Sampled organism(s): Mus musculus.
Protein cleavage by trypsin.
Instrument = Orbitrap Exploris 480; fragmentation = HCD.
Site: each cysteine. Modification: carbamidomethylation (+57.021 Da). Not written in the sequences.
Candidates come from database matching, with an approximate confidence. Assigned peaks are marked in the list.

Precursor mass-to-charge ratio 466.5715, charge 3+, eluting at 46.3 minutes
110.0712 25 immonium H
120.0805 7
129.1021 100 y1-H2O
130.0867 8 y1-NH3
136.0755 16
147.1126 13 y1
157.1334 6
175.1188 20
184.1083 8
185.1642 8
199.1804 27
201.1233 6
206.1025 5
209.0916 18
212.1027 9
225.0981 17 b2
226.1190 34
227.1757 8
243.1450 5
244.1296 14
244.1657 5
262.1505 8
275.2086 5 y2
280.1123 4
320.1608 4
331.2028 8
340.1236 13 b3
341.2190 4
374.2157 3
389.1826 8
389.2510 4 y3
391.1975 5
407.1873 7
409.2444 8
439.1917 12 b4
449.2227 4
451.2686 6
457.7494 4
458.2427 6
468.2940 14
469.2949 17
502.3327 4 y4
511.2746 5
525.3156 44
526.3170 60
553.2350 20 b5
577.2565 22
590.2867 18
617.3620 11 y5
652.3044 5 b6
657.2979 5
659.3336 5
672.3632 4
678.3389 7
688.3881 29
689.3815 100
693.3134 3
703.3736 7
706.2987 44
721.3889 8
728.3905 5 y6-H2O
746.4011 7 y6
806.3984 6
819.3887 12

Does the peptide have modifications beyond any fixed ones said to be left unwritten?
None.

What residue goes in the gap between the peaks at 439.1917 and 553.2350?
Delta = 114.0433; match: asparagine (N) (residue mass 114.0429).

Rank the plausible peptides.
* SHDVNVEDLNKK (prob. 0.99)

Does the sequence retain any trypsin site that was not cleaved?
Missed after K11; count 1.

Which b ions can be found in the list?
b2, b3, b4, b5 and b6.

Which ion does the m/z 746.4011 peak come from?
mz=746.4011; ion=y6; description=the last 6 residues (EDLNKK), charge 1+